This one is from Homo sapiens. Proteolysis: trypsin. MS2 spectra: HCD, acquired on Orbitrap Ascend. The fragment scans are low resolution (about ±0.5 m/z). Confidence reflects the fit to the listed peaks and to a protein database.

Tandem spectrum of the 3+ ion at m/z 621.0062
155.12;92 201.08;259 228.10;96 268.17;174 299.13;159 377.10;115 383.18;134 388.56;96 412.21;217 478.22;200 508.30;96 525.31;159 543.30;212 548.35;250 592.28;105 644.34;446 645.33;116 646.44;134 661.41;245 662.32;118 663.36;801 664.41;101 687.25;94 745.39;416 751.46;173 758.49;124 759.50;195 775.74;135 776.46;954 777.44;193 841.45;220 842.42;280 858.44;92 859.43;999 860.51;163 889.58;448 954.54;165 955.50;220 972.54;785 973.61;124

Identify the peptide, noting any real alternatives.
DLK[+8.0142]PSNLLLNTTC[+57.0215]DLK[+8.0142]
Estimated probability: 0.85
Alternatives: DLK[+8.0142]PSNLLINTTC[+57.0215]DLK[+8.0142] - 0.10
These differ only by I and L, which have the same mass.

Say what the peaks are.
[(155.12, "y1"), (201.08, "a2"), (268.17, "y2"), (383.18, "y3"), (525.31, "y4-H2O"), (543.30, "y4"), (644.34, "y5"), (646.44, "b6-NH3"), (663.36, "b6"), (664.41, "b6 13C"), (745.39, "y6"), (758.49, "b7-H2O"), (759.50, "b7-NH3"), (776.46, "b7"), (777.44, "b7 13C"), (841.45, "y7-H2O"), (842.42, "y7-NH3"), (859.43, "y7"), (860.51, "y7 13C"), (889.58, "b8"), (954.54, "y8-H2O"), (955.50, "y8-NH3"), (972.54, "y8"), (973.61, "y8 13C")]